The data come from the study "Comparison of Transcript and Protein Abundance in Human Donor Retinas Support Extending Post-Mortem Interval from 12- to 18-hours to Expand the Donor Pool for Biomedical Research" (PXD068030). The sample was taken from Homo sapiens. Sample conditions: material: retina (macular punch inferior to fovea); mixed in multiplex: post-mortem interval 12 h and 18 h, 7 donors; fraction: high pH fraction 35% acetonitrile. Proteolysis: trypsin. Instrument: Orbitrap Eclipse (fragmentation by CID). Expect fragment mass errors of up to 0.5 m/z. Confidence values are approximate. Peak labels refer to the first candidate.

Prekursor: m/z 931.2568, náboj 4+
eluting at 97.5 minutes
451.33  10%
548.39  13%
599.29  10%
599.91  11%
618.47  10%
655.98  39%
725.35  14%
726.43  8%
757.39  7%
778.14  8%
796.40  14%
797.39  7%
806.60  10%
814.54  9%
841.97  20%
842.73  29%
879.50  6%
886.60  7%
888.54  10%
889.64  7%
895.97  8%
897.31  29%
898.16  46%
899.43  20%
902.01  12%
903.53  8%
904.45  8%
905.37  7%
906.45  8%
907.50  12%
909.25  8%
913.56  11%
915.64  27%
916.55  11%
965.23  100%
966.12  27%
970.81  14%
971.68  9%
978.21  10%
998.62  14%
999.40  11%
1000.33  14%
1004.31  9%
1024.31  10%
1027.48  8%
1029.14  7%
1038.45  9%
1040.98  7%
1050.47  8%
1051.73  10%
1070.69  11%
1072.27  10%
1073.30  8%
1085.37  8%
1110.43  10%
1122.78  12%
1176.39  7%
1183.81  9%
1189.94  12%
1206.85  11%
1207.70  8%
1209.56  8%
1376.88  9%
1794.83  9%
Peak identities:
m/z 725.35: y7
m/z 796.40: y8 +A
m/z 1209.56: y12
m/z 897.31: y18^2
m/z 1206.85: y24^2
m/z 655.98: b6^2
m/z 778.14: b8^2 +PF
m/z 841.97: b10^2 +GA
m/z 915.64: b11^2 +F
m/z 965.23: b12^2 +V
m/z 1070.69: b15^2 +PGG
m/z 906.45: y9-18
m/z 907.50: y9-17
m/z 888.54: y18-18^2
m/z 1051.73: b4-17
m/z 806.60: b9^2 or b2-18
m/z 726.43: y7 isotope
m/z 797.39: y8 isotope
First choice: (tmtpro)-SK(tmtpro)FPELPFGAFVPGGPLYDGLQAGAADHVR
How sure: very likely
Runners-up: none in contention
Modifications: a TMTpro tag on the N-terminus and a TMTpro tag on K2 | Elemental formula: C161[13C]14H263N39[15N]4O46 | Share of listed intensity explained: 40% | Bond coverage: 9 of 29 | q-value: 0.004 | Order not shown by the fragments: S1-L6, P7-F8, G9-A10, P13-G15, P16-Y18, D19-Q22, G24-R30